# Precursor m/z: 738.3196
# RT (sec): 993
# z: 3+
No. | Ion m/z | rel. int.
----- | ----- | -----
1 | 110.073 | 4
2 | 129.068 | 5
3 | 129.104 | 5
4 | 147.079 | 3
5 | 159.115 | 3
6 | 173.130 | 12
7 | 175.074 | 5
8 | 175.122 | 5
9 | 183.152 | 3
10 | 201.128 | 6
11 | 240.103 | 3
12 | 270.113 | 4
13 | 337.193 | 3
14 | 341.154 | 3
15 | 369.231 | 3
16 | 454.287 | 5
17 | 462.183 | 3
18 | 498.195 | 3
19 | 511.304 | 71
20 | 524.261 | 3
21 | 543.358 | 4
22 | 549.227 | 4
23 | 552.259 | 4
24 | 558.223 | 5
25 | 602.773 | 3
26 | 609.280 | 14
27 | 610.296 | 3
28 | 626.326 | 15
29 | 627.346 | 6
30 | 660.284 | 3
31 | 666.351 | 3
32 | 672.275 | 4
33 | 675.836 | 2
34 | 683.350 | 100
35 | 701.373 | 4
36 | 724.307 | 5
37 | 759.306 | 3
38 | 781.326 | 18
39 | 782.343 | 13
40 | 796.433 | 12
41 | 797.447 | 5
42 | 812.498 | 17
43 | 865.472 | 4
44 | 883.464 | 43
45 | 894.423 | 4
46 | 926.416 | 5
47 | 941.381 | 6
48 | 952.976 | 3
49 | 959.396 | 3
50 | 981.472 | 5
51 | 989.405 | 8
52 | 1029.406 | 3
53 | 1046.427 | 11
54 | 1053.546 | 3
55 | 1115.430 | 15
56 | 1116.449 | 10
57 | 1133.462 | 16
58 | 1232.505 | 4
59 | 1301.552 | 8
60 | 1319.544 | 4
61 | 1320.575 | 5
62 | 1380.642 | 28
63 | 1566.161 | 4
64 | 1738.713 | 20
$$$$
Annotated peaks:
y1	175.122
y4	552.259
y5	609.280
y6	724.307
y7	781.326
y8	894.423
b2	175.074
b7	672.275
b8	759.306
b10	989.405
b11	1046.427
b12	1133.462
b13	1232.505
b14	1319.544
b14²⁺	660.284
y4-H3PO4	454.287
y5-H3PO4	511.304
y6-H3PO4	626.326
y7-H3PO4	683.350
y8-H3PO4	796.433
y9-H3PO4	883.464
b12-H2O	1115.430
b12-H2O²⁺	558.223
b14-H2O	1301.552
a2	147.079
imm. H	110.073
Possible identities:
- SSSGSEHSTEGSVSLGDGPLS[+79.9663]R: fairly high, 90%
Mods: phosphorylation on S21
Elemental formula: C84H138N27O41P
Precursor mass error: +4.0 ppm
Intensity explained: 64%
Protein match: La-related protein 4 (Larp4, Q8BWW4)
Measured neutral mass: 2211.937 Da
Stretches of unproven order: S3-H7, T9-E10, P19-S21

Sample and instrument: Organism of origin: Mus musculus. Sample conditions: strain: D10.G4.1 T cell line; material: CD4+ T cells; time: 10 min; medium: RPMI 1640 with 10% fetal bovine serum and IL-2; extract: Fe-NTA phosphopeptide enrichment of tryptic digest. Proteins were subjected to digestion with trypsin. The peptides were measured on Q Exactive HF.